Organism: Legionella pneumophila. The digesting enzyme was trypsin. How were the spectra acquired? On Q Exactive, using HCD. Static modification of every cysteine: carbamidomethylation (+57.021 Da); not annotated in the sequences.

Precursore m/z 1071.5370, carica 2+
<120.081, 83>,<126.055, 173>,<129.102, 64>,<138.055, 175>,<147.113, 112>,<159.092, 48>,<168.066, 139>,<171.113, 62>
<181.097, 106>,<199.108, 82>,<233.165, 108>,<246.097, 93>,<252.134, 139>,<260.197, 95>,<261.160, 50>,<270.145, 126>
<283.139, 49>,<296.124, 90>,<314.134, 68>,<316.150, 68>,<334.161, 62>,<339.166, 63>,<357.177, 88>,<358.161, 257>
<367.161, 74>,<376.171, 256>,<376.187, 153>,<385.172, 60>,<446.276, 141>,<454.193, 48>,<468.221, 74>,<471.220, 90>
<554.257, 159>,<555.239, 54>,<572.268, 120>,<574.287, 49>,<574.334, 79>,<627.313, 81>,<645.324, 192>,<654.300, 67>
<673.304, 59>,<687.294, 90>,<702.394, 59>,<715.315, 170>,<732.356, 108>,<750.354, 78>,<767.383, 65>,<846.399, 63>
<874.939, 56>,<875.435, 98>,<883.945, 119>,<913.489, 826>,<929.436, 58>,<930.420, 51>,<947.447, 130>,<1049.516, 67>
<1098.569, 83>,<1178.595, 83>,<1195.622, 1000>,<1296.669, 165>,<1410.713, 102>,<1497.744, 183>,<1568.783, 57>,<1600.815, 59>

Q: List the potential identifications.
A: LFDPTASNTPGQPNQQWIK (prob. 0.99)

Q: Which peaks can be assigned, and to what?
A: {"Imm-F": 120.08, "y1-H2O": 129.10, "y1": 147.11, "Imm-W": 159.09, "int(PT-CO)": 171.11, "int(PT-H2O)": 181.10, "int(PT)": 199.11, "a2": 233.17, "int(PTA-H2O)": 252.13, "y2": 260.20, "b2": 261.16, "int(PTA)": 270.15, "int(PGQ)": 283.14, "int(DPT-H2O)": 296.12, "int(DPT)": 314.13, "int(PTAS)": 357.18, "b3": 376.19, "int(DPTA)": 385.17, "y3": 446.28, "int(QPNQ)": 468.22, "int(PTASN)": 471.22, "int(PTASNT)": 572.27, "b5": 574.29, "y4": 574.33, "b6-H2O": 627.31, "b6": 645.32, "int(PNQQW)": 654.30, "y5": 702.39, "b7": 732.36, "int(PNQQWI)": 767.38, "b8": 846.40, "y16-H2O++": 874.94, "y16-NH3++": 875.44, "y16++": 883.95, "y7": 913.49, "b9-H2O": 929.44, "b9-NH3": 930.42, "b9": 947.45, "y9": 1098.57, "y10-NH3": 1178.60, "y10": 1195.62, "y11": 1296.67, "y12": 1410.71, "y13": 1497.74, "y14": 1568.78}